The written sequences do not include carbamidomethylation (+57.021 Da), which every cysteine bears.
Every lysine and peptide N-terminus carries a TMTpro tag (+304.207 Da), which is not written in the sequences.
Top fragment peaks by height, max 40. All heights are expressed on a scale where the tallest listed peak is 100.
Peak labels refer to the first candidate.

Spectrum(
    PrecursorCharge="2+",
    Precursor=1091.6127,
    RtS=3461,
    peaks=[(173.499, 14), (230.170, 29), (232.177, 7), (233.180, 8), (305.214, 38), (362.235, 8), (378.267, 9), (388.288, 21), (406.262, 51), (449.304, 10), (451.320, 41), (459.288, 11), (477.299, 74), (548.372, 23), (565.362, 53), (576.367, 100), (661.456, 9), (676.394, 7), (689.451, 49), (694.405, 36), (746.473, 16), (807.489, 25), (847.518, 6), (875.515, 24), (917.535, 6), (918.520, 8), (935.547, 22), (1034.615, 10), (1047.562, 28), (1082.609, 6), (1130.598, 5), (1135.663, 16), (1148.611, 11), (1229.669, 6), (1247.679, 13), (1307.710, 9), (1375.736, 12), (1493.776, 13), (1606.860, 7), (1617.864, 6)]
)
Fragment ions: y1 +K 451.320, y2 +N 565.362, y3 +E 694.405, y4 +L 807.489, y5 +Q 935.547, y6 +V 1034.615, y7 +T 1135.663, y9 +GD 1307.710, y11 +GE 1493.776, y12 +L 1606.860, b1 +T 406.262, b2 +A 477.299, b3 +V 576.367, b4 +L 689.451, b5 +G 746.473, b6 +E 875.515, b8 +GD 1047.562, b9 +T 1148.611, b10 +V 1247.679, b11 +Q 1375.736, b13 +LE 1617.864, y3-H2O 676.394, y5-H2O 917.535, y5-NH3 918.520, b2-H2O 459.288, b9-H2O 1130.598, b10-H2O 1229.669, a1 378.267, a2 449.304, a3 548.372, a4 661.456, a6 847.518, parent-H2O^2+ 1082.609, whole tag 305.214
Peptide candidates:
- TAVLGEGDTVQLENK, probability 0.99
Molecular formula: C82[13C]14H162N20[15N]4O32
Mass error: -1.4 ppm
Explained intensity: 90%
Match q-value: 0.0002
From protein: Pirin (Pir, Q5M827)
Order taken from the database: G7-D8

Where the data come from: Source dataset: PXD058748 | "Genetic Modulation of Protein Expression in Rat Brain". Species: Rattus norvegicus. The sample: material: whole brain. The digesting enzyme was trypsin. Recorded with HCD fragmentation (instrument: Orbitrap Fusion).